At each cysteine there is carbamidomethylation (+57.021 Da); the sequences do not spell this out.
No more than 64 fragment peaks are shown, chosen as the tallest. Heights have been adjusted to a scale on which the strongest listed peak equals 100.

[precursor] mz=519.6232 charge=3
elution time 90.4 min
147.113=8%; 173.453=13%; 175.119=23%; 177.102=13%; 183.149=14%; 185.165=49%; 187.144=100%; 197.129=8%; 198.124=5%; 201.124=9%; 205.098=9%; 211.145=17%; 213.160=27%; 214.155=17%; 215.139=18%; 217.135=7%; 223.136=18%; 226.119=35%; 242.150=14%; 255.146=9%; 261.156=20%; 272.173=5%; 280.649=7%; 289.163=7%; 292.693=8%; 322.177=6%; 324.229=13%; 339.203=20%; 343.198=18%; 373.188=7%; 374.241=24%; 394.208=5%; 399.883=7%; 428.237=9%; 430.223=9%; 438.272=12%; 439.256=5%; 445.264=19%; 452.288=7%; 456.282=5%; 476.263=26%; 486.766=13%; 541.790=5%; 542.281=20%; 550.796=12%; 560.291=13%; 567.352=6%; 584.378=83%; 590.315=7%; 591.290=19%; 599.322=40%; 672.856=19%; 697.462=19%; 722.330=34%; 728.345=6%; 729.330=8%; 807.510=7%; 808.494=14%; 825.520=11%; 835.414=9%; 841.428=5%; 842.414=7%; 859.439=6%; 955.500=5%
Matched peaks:
175.119  y(1)
185.165  a(2)
213.160  b(2)
223.136  y(3)(2+)
280.649  y(4)(2+)
339.203  internal-PQI
373.188  internal-FPQ
399.883  y(10)(3+)
428.237  y(3)-NH3
430.223  y(7)(2+)
445.264  y(3)
452.288  internal-PQIL
486.766  y(8)(2+)
541.790  y(9)-H2O(2+)
542.281  y(9)-NH3(2+)
550.796  y(9)(2+)
560.291  y(4)
590.315  y(10)-H2O(2+)
599.322  y(10)(2+)
672.856  y(11)(2+)
728.345  y(6)-H2O
729.330  y(6)-NH3
841.428  y(7)-H2O
842.414  y(7)-NH3
859.439  y(7)
955.500  y(8)-NH3
Putative IDs:
1. IVFPQILGEN(+0.98)NRR (confident, 99%)
Modifications: deamidation on N10
Monoisotopic mass: 1555.8471 Da
Error: +0.4 ppm
Explained intensity: 36%
Protein match: Pyridine nucleotide-disulfide oxidoreductase (HMPREF0397_1349, D5RDR4)
Residues: 330-342
Taxon: Fusobacterium nucleatum
Measured neutral mass: 1555.848 Da
Order not shown by the fragments: I1-V2, L7-E9, N11-R12

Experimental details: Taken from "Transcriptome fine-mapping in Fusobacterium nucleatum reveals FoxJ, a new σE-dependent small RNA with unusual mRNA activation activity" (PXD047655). The analysed material came from Fusobacterium nucleatum subsp. nucleatum ATCC 23726. Sample details: strain: ATCC 23726; material: cells; genome: NZ_CP028109.1. The proteins underwent trypsin digestion. Note that the data were acquired on Orbitrap Fusion with HCD fragmentation.